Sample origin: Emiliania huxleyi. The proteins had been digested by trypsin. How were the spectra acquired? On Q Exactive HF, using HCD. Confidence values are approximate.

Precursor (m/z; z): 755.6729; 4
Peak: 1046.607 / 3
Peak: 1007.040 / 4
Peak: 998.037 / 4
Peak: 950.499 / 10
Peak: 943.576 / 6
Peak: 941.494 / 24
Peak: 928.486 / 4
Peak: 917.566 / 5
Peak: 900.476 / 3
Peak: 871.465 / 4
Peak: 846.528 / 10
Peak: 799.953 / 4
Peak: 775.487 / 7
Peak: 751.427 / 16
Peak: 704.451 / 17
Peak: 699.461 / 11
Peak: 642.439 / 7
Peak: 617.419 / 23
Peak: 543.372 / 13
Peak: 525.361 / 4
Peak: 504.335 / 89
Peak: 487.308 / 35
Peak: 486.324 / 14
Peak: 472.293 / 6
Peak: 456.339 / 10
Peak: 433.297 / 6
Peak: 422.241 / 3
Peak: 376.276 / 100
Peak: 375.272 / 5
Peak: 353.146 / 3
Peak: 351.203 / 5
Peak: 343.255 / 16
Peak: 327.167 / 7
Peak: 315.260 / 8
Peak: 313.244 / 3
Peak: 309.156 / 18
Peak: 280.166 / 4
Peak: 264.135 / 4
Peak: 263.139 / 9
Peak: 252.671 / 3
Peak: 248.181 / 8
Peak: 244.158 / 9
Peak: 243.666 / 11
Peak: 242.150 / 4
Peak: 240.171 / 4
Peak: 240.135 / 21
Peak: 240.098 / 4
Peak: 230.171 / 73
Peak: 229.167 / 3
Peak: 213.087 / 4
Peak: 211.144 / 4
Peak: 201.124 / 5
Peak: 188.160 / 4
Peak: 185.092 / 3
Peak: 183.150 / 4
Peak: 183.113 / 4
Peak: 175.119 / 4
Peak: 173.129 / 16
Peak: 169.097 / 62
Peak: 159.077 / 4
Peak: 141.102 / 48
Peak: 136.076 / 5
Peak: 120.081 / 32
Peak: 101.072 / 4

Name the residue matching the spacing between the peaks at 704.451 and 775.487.
The observed gap, 71.036, agrees with the residue mass of alanine (A), 71.037.

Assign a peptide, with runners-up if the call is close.
1) [TMT6plex]-LLSVGFAETDAM[Oxidation]LPDGTLPAASLQK[TMT6plex] (0.85)

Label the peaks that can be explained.
101.072  Q immonium
120.081  F immonium
141.102  internal PA-CO
159.077  internal GT
169.097  internal PA
173.129  internal LS-CO
183.113  internal LS-H2O
183.150  internal LP-CO
185.092  internal PD-CO
201.124  internal LS
211.144  internal LP
213.087  internal PD
230.171  tag ion
240.135  internal PAA
242.150  internal LQ
244.158  y2-NH3++
252.671  y2++
315.260  a1
327.167  internal PAAS
343.255  b1
376.276  y1
456.339  b2
472.293  y7++
486.324  y2-H2O
487.308  y2-NH3
504.335  y2
525.361  b3-H2O
543.372  b3
617.419  y3
642.439  b4
699.461  b5
704.451  y4
775.487  y5
846.528  b6
917.566  b7
928.486  y16-NH3++
943.576  y7
1046.607  b8

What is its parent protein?
ABC transporter domain-containing protein (EHUX00137_LOCUS14760, A0A7S3W9T2), residues 544 to 568 (not unique: other genes encoding it, 1).

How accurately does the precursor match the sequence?
The deviation from the calculated m/z of 755.6661 is +9.0 ppm.

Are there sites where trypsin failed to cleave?
The peptide contains none.

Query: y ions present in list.
y1, y2, y3, y4, y5 and y7.